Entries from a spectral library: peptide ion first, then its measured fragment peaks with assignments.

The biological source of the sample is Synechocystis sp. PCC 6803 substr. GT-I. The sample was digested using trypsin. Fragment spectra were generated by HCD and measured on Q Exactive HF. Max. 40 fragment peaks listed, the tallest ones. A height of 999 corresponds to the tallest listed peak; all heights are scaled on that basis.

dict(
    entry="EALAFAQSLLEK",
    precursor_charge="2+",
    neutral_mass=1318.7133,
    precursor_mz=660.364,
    masses=np.array([120.081,129.102,130.086,136.076,147.113,155.082,157.134,173.092,183.077,185.128,191.118,201.087,201.123,215.139,219.113,268.166,276.156,296.160,298.213,314.171,328.186,346.177,367.198,377.211,385.208,389.239,507.286,555.812,589.357,643.341,717.416,746.417,788.450,803.427,893.483,935.520,1006.558,1013.563,1110.617,1119.632]),
    heights=np.array([327,169,127,395,333,122,174,500,232,296,177,999,129,219,184,237,130,639,400,587,178,149,369,135,124,178,149,636,322,146,285,176,969,153,415,959,715,357,370,178]),
    ion=["immonium F","y1-H2O","y1-NH3","","y1","","internal-AL-CO","a2","b2-H2O","internal-AL","internal-AF-CO","b2","internal-SL","","internal-AF","","y2","b3-H2O","","b3","","","b4-H2O","","b4","y3","","","y5","","y6","","y7","","","y8","y9","","","y10"]
)
Confidence in the match: 99%